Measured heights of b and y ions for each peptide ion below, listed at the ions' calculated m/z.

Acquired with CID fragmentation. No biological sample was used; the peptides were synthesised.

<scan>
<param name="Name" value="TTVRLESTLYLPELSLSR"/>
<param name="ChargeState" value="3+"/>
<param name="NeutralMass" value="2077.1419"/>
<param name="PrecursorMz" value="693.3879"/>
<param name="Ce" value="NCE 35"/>
<peak_mz>262.151 286.182 288.179 302.171 350.703 352.701 375.235 394.219 401.227 444.743 457.769 458.272 462.267 501.285 539.301 571.356 575.351 582.817 595.843 639.359 646.366 687.885 700.399 704.394 752.406 754.404 787.431 801.446 808.948 852.464 888.479 888.996 909.006 914.531 938.531 952.522 989.054 1001.563 1077.594 1164.626 1190.678 1277.710</peak_mz>
<intensity>20 3 3 6 3 14 38 6 369 13 90 29 91 83 65 33 72 339 43 886 23 11 21 27 51 20 21 999 137 116 32 32 67 108 22 77 5 62 106 98 2 128</intensity>
<ann>"y2" "b5^2" "y5^2" "b3" "b6^2" "y6^2" "y3" "b7^2" "y7^2" "b8^2" "y8^2" "b4" "y4" "b9^2" "y9^2" "b5" "y5" "b10^2" "y10^2" "b11^2" "y11^2" "b12^2" "b6" "y6" "b13^2" "y13^2" "b7" "y7" "b14^2" "b15^2" "b8" "y15^2" "b16^2" "y8" "y16^2" "b17^2" "y17^2" "b9" "y9" "b10" "y10" "b11"</ann>
</scan>

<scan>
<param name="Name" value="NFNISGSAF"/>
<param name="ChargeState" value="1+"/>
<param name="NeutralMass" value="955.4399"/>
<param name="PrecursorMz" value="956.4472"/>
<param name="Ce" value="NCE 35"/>
<peak_mz>262.119 324.155 376.162 381.177 468.209 489.246 576.278 581.293 633.299 695.336 720.331 791.368 842.404</peak_mz>
<intensity>1 5 126 4 85 265 137 139 82 154 386 999 39</intensity>
<ann>"b2" "y3" "b3" "y4" "y5" "b4" "b5" "y6" "b6" "y7" "b7" "b8" "y8"</ann>
</scan>

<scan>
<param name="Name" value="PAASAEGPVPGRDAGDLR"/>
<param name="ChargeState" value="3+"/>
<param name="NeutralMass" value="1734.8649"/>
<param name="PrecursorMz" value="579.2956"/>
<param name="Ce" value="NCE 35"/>
<peak_mz>169.097 175.119 202.119 240.134 266.148 288.203 323.661 327.166 398.203 430.223 460.251 478.749 527.246 528.283 531.289 545.786 576.810 584.267 603.299 605.320 638.818 646.315 667.328 669.842 681.320 705.360 724.842 748.876 780.389 781.384 784.395 802.417 819.913 877.441 934.463 956.491 1055.559 1090.564 1209.633</peak_mz>
<intensity>22 14 1 52 2 576 5 29 35 8 2 108 102 22 56 29 1 9 34 451 14 9 4 319 4 216 999 391 95 29 939 4 309 3 1 3 2 1 28</intensity>
<ann>"b2" "y1" "y3^2" "b3" "y5^2" "y2" "y6^2" "b4" "b5" "y8^2" "y4" "y9^2" "b6" "y10^2" "y5" "b12^2" "y11^2" "b7" "b13^2" "y12^2" "b14^2" "y6" "b15^2" "y13^2" "b8" "y14^2" "b16^2" "y15^2" "b9" "b17^2" "y16^2" "y7" "y17^2" "b10" "b11" "y9" "y10" "b12" "y12"</ann>
</scan>

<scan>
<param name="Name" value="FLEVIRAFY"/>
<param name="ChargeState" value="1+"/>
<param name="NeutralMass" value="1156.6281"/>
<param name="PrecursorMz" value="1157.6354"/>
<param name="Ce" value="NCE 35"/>
<peak_mz>329.150 390.202 400.187 489.271 556.288 602.355 669.372 758.456 768.440 829.493 897.483 976.561 1010.567</peak_mz>
<intensity>4 156 17 195 101 79 89 737 999 231 68 581 51</intensity>
<ann>"y2" "b3" "y3" "b4" "y4" "b5" "y5" "b6" "y6" "b7" "y7" "b8" "y8"</ann>
</scan>

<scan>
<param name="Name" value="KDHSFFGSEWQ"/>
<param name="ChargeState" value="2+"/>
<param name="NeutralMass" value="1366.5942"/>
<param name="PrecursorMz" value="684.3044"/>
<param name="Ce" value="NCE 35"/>
<peak_mz>244.129 308.148 333.156 381.188 410.193 462.198 468.220 518.230 549.230 606.252 611.270 615.289 620.257 753.320 762.357 819.378 900.389 906.410 987.421 1035.453 1124.480 1221.532 1239.506</peak_mz>
<intensity>78 18 220 105 48 38 69 60 56 159 999 241 232 217 275 128 102 112 71 346 107 504 69</intensity>
<ann>"b2" "b5^2" "y2" "b3" "b7^2" "y3" "b4" "b9^2" "y4" "y5" "b10^2" "b5" "y10^2" "y6" "b6" "b7" "y7" "b8" "y8" "b9" "y9" "b10" "y10"</ann>
</scan>

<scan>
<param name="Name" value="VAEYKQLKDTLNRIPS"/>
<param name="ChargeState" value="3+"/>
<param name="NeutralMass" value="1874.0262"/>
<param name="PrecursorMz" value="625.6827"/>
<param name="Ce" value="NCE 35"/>
<peak_mz>203.103 296.160 300.155 316.187 350.211 360.190 400.735 416.732 458.248 463.219 472.288 480.779 522.296 538.293 578.838 586.331 588.817 591.314 642.867 645.359 699.415 702.380 706.915 719.372 780.431 788.446 800.462 832.456 836.973 852.968 885.499 888.486 915.489 960.551 1043.584 1075.578 1156.668 1176.626 1284.727 1289.710 1403.753</peak_mz>
<intensity>159 2 71 14 8 1 4 5 34 35 63 43 74 250 62 435 67 134 76 72 189 26 236 42 151 677 336 149 695 999 7 371 370 36 28 13 17 1 8 2 1</intensity>
<ann>"y2" "b5^2" "b3" "y3" "y6^2" "b6^2" "y7^2" "b7^2" "y8^2" "b4" "y4" "b8^2" "y9^2" "b9^2" "y10^2" "y5" "b10^2" "b5" "y11^2" "b11^2" "y6" "b12^2" "y12^2" "b6" "b13^2" "y13^2" "y7" "b7" "b14^2" "y14^2" "b15^2" "y15^2" "y8" "b8" "y9" "b9" "y10" "b10" "y11" "b11" "b12"</ann>
</scan>

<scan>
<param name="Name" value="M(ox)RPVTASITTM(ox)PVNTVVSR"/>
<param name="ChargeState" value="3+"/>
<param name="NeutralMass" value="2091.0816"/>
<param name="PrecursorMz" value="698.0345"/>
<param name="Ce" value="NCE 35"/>
<peak_mz>201.102 262.151 281.171 301.160 304.144 336.679 338.193 361.219 380.195 401.197 436.737 460.288 487.260 500.265 509.771 560.295 561.336 611.302 659.828 667.361 672.350 675.378 710.877 746.395 759.382 766.384 774.447 796.919 846.453 866.442 871.500 872.466 915.976 959.492 973.514 1018.535 1074.561 1119.583 1220.630 1221.597 1417.718</peak_mz>
<intensity>6 68 2 8 6 1 8 114 19 2 211 30 108 4 111 125 60 728 8 17 44 140 2 14 33 64 20 8 21 123 999 333 190 46 123 168 69 98 51 129 2</intensity>
<ann>"b3^2" "y2" "y5^2" "b5^2" "b2" "b6^2" "y6^2" "y3" "b7^2" "b3" "b8^2" "y4" "b9^2" "b4" "y9^2" "y10^2" "y5" "b11^2" "b12^2" "y12^2" "b6" "y6" "y13^2" "y14^2" "b7" "b14^2" "y7" "y15^2" "y16^2" "b16^2" "y8" "b8" "b17^2" "b18^2" "b9" "y9" "b10" "y10" "y11" "b11" "b13"</ann>
</scan>

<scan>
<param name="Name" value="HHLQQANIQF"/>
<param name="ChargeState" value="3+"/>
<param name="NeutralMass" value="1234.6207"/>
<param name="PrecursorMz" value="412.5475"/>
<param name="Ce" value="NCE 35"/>
<peak_mz>138.066 166.086 194.608 275.125 294.145 322.667 388.209 415.207 471.749 516.268 535.778 592.309 644.326 715.363 720.367 829.406 942.490</peak_mz>
<intensity>1 359 1 5 31 13 20 4 228 5 999 3 6 5 2 6 3</intensity>
<ann>"b2^2" "y1" "b3^2" "b2" "y2" "b5^2" "b3" "b7^2" "b8^2" "b4" "b9^2" "y5" "b5" "b6" "y6" "b7" "b8"</ann>
</scan>

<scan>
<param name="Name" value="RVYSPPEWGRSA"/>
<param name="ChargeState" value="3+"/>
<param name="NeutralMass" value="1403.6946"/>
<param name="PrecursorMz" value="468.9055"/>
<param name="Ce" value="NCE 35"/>
<peak_mz>167.098 177.087 210.124 256.177 288.648 302.166 333.188 350.692 353.169 390.210 401.696 415.214 419.240 450.222 506.272 508.253 536.764 575.270 576.289 603.325 614.815 658.331 700.378 705.331 802.384 829.420 899.437 1072.521</peak_mz>
<intensity>1 18 3 19 750 332 33 376 24 731 176 999 101 468 549 846 75 26 723 88 78 234 5 196 183 365 2 2</intensity>
<ann>"y3^2" "y2" "b3^2" "b2" "y5^2" "b5^2" "y3" "b6^2" "y6^2" "y4" "y7^2" "b7^2" "b3" "y8^2" "b4" "b8^2" "b9^2" "y10^2" "y5" "b5" "b10^2" "b11^2" "b6" "y6" "y7" "b7" "y8" "b9"</ann>
</scan>

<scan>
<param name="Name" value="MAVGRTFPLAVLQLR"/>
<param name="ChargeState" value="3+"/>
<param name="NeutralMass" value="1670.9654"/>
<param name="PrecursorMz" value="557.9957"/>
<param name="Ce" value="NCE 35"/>
<peak_mz>175.119 203.085 208.634 258.142 265.176 288.203 302.153 314.711 350.229 359.175 382.200 416.262 430.726 455.298 487.268 522.787 529.346 572.321 579.356 616.324 628.414 628.863 685.917 692.892 699.451 735.451 749.434 763.392 770.970 812.535 860.445 909.588 973.529 1044.566 1143.634 1157.704</peak_mz>
<intensity>77 73 6 6 36 144 47 107 55 14 92 489 157 609 563 960 754 559 104 23 753 753 307 165 572 999 56 379 469 72 15 116 93 107 44 2</intensity>
<ann>"y1" "b2" "y3^2" "b5^2" "y4^2" "y2" "b3" "y5^2" "y6^2" "b4" "b7^2" "y3" "b8^2" "y8^2" "b9^2" "b10^2" "y4" "b11^2" "y10^2" "b6" "y5" "b12^2" "y12^2" "b13^2" "y6" "y13^2" "b14^2" "b7" "y14^2" "y7" "b8" "y8" "b9" "b10" "b11" "y10"</ann>
</scan>

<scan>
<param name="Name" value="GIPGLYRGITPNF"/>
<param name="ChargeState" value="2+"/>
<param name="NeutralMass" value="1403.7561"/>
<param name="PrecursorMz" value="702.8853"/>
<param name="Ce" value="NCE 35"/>
<peak_mz>268.166 280.129 325.187 377.182 407.732 438.271 464.274 478.230 514.798 540.795 563.324 569.306 591.314 601.334 617.833 620.346 648.335 674.375 757.436 804.436 814.457 927.541 967.500 1028.589 1080.584 1137.605 1234.658 1239.684</peak_mz>
<intensity>2 13 2 135 1 14 1 158 1 1 4 1 1 9 999 26 14 2 39 13 3 216 33 224 4 5 16 1</intensity>
<ann>"b3" "y2" "b4" "y3" "b8^2" "b5" "b9^2" "y4" "b10^2" "y9^2" "b11^2" "y10^2" "y5" "b6" "y11^2" "b12^2" "y6" "y12^2" "b7" "y7" "b8" "b9" "y8" "b10" "y9" "y10" "y11" "b12"</ann>
</scan>

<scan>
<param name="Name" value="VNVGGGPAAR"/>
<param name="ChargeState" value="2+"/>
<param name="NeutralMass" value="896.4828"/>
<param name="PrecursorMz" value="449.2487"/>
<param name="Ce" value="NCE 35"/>
<peak_mz>175.119 214.119 236.137 246.156 293.159 313.187 317.193 342.693 370.208 399.714 414.246 427.230 471.267 484.251 528.289 581.304 585.310 652.341 684.379 723.378 798.422</peak_mz>
<intensity>22 636 1 19 5 370 2 97 101 76 91 49 104 31 256 2 999 7 605 23 21</intensity>
<ann>"y1" "b2" "y5^2" "y2" "y7^2" "b3" "y3" "y8^2" "b4" "y9^2" "y4" "b5" "y5" "b6" "y6" "b7" "y7" "b8" "y8" "b9" "y9"</ann>
</scan>

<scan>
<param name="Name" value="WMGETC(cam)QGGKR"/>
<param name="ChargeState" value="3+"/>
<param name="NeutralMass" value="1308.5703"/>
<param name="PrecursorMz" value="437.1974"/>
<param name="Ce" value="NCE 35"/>
<peak_mz>152.111 175.119 180.621 209.132 273.161 303.214 318.127 353.177 360.235 375.149 403.701 417.257 468.222 496.733 504.191 545.315 562.253 568.237 605.239 705.346 765.269 806.394 893.328 935.436 992.458</peak_mz>
<intensity>1 13 2 8 29 3 74 86 6 5 123 17 58 999 6 10 232 4 7 2 1 1 1 1 1</intensity>
<ann>"y2^2" "y1" "y3^2" "y4^2" "y5^2" "y2" "b2" "y6^2" "y3" "b3" "y7^2" "y4" "y8^2" "y9^2" "b4" "y5" "y10^2" "b10^2" "b5" "y6" "b6" "y7" "b7" "y8" "y9"</ann>
</scan>

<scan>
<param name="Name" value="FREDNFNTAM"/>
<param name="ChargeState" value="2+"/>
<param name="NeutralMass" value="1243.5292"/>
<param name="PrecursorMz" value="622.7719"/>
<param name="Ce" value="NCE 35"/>
<peak_mz>221.095 304.177 322.143 405.182 433.219 436.186 462.204 512.728 548.246 583.254 662.289 697.297 809.358 812.324 923.401 941.367 1024.448 1095.485 1097.468</peak_mz>
<intensity>141 56 76 15 22 70 24 298 999 103 123 25 217 6 254 37 429 376 10</intensity>
<ann>"y2" "b2" "y3" "b6^2" "b3" "y4" "b7^2" "b8^2" "b4" "y5" "b5" "y6" "b6" "y7" "b7" "y8" "b8" "b9" "y9"</ann>
</scan>